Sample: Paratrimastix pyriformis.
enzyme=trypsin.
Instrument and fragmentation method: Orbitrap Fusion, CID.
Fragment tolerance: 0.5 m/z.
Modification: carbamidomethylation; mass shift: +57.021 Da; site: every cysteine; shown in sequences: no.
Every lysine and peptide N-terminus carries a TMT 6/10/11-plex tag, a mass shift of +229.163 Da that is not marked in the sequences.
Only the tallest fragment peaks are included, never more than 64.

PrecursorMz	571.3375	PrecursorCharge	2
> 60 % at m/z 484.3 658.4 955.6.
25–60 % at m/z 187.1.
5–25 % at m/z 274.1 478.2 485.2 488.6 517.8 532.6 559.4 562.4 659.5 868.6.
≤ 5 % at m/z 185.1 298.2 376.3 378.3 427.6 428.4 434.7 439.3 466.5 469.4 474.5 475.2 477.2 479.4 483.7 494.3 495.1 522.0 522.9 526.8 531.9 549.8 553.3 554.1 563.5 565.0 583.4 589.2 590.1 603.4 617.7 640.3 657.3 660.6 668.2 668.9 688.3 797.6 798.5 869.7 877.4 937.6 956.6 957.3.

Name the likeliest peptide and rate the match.
DITVPISPA (prob. 99%)

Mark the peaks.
{"658.4": "b4", "484.3": "y5", "955.6": "b7", "187.1": "y2", "868.6": "b6", "274.1": "y3", "562.4": "prec-18^2", "659.5": "b4+i", "485.2": "y5+i", "559.4": "b3", "797.6": "y8", "956.6": "b7+i", "798.5": "y8+i", "869.7": "b6+i"}

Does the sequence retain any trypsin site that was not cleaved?
No, none.

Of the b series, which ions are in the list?
b3, b4, b6 and b7.